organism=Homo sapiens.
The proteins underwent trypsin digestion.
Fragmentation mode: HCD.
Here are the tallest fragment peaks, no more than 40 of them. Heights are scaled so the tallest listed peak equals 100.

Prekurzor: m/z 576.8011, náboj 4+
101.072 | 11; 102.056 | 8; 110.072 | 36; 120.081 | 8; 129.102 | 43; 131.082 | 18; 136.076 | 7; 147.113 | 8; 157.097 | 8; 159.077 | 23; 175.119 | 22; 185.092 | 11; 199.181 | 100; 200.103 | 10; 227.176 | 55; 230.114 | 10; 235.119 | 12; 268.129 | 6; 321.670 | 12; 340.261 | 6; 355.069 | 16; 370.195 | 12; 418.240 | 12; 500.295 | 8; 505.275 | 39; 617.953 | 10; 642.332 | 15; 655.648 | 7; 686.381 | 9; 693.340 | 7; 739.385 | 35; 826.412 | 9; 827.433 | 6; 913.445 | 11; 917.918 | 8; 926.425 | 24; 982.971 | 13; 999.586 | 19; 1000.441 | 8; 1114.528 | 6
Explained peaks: imm. Q (101.07) | imm. H (110.07) | int(GV-CO) (129.10) | int(GV) (157.10) | y1 (175.12) | int(SP) (185.09) | a2 (199.18) | b2 (227.18) | int(PH) (235.12) | y6++ (321.67) | b3 (340.26) | y7++ (370.20) | y4 (418.24) | y5 (505.28) | y17+++ (617.95) | y6 (642.33) | y18+++ (655.65) | y19+++ (693.34) | y7 (739.39) | y8 (826.41) | y9 (913.45) | y17-NH3++ (917.92) | y17++ (926.43) | y18++ (982.97) | y11 (1114.53)
Possible identities:
1) ILLLSQDRNHNSSSPHSGVSR, secure, 99%
Mods: none | Elemental formula: C95H158N34O33 | Precursor mass error: +1.0 ppm | From protein: Mitogen-activated protein kinase kinase kinase 3 (MAP3K3, Q99759) | Neutral mass: 2303.175 Da | Order taken from the database: S5-H10, N11-S12, G18-S20